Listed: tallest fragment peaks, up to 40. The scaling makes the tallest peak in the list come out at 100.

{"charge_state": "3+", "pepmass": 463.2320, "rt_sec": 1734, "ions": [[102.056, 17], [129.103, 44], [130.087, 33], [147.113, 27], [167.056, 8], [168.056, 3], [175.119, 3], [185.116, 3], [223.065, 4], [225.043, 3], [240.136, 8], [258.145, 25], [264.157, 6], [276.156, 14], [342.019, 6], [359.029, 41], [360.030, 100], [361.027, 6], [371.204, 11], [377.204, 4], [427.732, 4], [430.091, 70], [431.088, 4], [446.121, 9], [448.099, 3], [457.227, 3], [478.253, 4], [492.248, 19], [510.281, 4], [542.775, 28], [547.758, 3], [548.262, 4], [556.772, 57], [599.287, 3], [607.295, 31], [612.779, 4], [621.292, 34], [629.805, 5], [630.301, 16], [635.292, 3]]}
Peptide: RVDRPETEEEK (99%)
Explained intensity: 51% | Backbone bonds with an ion: 7 of 10 | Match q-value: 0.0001 | Order not shown by the fragments: R1-D3, P5-E6
Identified fragments: E immonium = 102.056 | y1-H2O = 129.103 | y1-NH3 = 130.087 | y1 = 147.113 | y2-H2O = 258.145 | b4^2+ = 264.157 | y2 = 276.156 | b3 = 371.204 | b6^2+ = 377.204 | b7^2+ = 427.732 | prec-H2O^3+ = 457.227 | b8^2+ = 492.248 | b4-NH3 = 510.281 | b9-H2O^2+ = 547.758 | b9-NH3^2+ = 548.262 | b9^2+ = 556.772 | y10-H2O^2+ = 607.295 | b10-NH3^2+ = 612.779 | b10^2+ = 621.292 | y5 = 635.292

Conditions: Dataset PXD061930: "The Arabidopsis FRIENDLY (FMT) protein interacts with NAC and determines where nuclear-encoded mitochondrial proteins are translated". Source organism: Arabidopsis thaliana. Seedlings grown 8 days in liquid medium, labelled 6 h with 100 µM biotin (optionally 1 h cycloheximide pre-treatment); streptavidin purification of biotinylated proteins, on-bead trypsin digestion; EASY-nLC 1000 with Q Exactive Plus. The digest was prepared with trypsin. Acquisition instrument: Q Exactive Plus.